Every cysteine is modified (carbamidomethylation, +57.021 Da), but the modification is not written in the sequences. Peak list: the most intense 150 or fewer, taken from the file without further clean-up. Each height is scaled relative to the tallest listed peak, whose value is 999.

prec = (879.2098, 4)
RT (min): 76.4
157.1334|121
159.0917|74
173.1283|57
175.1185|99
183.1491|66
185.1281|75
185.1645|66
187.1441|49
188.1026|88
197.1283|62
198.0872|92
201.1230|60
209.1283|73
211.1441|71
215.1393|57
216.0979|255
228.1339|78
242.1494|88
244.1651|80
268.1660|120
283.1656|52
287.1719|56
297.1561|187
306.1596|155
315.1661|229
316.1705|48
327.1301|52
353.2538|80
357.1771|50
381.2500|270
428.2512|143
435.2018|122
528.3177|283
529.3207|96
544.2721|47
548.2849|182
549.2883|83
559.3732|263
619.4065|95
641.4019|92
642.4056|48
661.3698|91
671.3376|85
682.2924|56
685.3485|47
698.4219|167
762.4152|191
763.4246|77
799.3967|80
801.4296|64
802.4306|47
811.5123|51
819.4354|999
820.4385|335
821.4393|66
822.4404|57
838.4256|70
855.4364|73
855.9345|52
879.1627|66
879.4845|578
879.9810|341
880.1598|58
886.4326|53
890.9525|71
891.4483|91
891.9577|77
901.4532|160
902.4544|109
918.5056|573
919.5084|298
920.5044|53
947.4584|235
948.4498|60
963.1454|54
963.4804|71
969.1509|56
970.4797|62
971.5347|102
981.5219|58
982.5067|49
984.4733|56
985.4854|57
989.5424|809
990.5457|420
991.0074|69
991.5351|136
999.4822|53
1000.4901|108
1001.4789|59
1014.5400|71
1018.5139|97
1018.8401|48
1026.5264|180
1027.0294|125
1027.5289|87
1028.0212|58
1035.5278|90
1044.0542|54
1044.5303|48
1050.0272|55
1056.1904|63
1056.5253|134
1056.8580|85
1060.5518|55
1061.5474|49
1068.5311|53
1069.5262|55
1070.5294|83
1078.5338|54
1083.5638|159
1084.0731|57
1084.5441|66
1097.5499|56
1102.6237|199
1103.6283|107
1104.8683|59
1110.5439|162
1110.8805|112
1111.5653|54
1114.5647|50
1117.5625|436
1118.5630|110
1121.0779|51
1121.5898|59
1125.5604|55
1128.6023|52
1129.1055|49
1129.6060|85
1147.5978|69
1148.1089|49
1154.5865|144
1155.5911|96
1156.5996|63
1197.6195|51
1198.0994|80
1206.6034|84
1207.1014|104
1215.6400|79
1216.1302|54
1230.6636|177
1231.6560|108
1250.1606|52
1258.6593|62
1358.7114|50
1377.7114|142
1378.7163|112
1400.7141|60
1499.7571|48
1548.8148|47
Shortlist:
1. NTVLNEQSLCVGLARVGQESQQIAVGTLLEMR	near certain
Mods: only the fixed ones; Elemental formula: C147H253N45O50S2; Calculated mass: 3512.8079 Da; Bond coverage: 19 of 31; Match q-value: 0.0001; Order taken from the database: N1-T2, N5-E6, L9-V11, G12-A14, R15-S20
Annotation:
| m/z | ion |
|---|---|
| 819.4354 | y7 |
| 989.5424 | y9 |
| 918.5056 | y8 |
| 990.5457 | y9 M+1 |
| 820.4385 | y7 M+1 |
| 919.5084 | y8 M+1 |
| 216.0979 | b2 |
| 315.1661 | b3 |
| 1102.6237 | y10 |
| 762.4152 | y6 |
| 297.1561 | b3-H2O |
| 548.2849 | y4 |
| 1026.5264 | b19-NH3 2+ |
| 306.1596 | y2 |
| 428.2512 | b4 |
| 1027.0294 | b19-NH3 2+ M+1 |
| 435.2018 | y3 |
| 157.1334 | int(LA-CO) |
| 1103.6283 | y10 M+1 |
| 1207.1014 | b22 2+ M+1 |
| 971.5347 | y9-H2O |
| 175.1185 | y1 |
| 198.0872 | b2-H2O |
| 661.3698 | y5 |
| 242.1494 | int(QI) |
| 188.1026 | a2 |
| 1027.5289 | b19-NH3 2+ M+2 |
| 671.3376 | b6 |
| 1129.6060 | y21 2+ M+2 |
| 1206.6034 | b22 2+ |
| 549.2883 | y4 M+1 |
| 799.3967 | b7 |
| 1198.0994 | b22-NH3 2+ |
| 228.1339 | int(LN) |
| 763.4246 | y6 M+1 |
| 185.1281 | int(LA) |
| 821.4393 | y7 M+2 |
| 801.4296 | y7-H2O |
| 197.1283 | int(TL-H2O) |
| 201.1230 | int(TV) |
| 173.1283 | int(TV-CO) |
| 215.1393 | int(TL) |
| 822.4404 | y7 M+3 |
| 287.1719 | a3 |
| 1069.5262 | b20-H2O 2+ |
| 1078.5338 | b20 2+ |
| 920.5044 | y8 M+2 |
| 886.4326 | b8 |
| 1128.6023 | y21 2+ |
| 357.1771 | int(LNE) |
| 187.1441 | int(TL-CO) |
| 1129.1055 | y21 2+ M+1 |
| 1499.7571 | b14 |
| 316.1705 | b3 M+1 |
| 802.4306 | y7-H2O M+1 |

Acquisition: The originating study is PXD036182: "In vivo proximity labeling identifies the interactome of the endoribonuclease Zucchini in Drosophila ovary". The sample was prepared from Drosophila melanogaster. The sample: material: ovary; genotype: transgenic Zucchini-TurboID; treatment: bait: Zucchini-TurboID; extract: streptavidin-enriched biotinylated peptides. Proteolytic enzyme: trypsin. Instrument used: Orbitrap Eclipse. Fragmentation used: HCD.